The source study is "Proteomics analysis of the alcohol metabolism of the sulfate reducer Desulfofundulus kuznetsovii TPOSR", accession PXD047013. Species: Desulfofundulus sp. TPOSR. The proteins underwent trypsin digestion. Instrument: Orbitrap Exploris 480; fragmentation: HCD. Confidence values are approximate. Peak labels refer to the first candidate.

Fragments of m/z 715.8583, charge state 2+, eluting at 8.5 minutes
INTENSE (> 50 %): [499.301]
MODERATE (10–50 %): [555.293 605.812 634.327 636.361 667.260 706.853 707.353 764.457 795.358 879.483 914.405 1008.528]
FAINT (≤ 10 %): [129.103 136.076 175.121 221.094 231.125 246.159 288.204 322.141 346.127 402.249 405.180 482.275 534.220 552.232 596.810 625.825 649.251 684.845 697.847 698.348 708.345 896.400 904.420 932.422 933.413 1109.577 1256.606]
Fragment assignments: 175.12 -> y1, 246.16 -> y2, 402.25 -> y4, 499.30 -> y5, 636.36 -> y6, 764.46 -> y7, 879.48 -> y8, 1008.53 -> y9, 1109.58 -> y10, 555.29 -> y10 2+, 605.81 -> y11 2+, 634.33 -> y12 2+, 221.09 -> b2, 322.14 -> b3, 552.23 -> b5, 667.26 -> b6, 795.36 -> b7, 932.42 -> b8, 1256.61 -> b12, 482.28 -> y5-NH3, 596.81 -> y11-H2O 2+, 405.18 -> b4-H2O, 534.22 -> b5-H2O, 649.25 -> b6-H2O, 914.41 -> b8-H2O, 904.42 -> a8, 706.85 -> p-H2O 2+, 707.35 -> p-NH3 2+, 346.13 -> internal-TED, 136.08 -> imm. Y
What it could be:
1) YGTTEDKHPGVAR [0.99]
Modifications: none; Molecular formula: C61H95N19O21; Calculated mass: 1429.6950 Da; Precursor error: +4.9 ppm; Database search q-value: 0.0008; Protein: sulfate adenylyltransferase (SAMN02745219_03055, A0A1M6L4S9); Protein positions: 130-142; Precursor neutral mass: 1429.702 Da; Peptide ends: one end was not made by the enzyme; Residues whose order the peaks leave open: G10-V11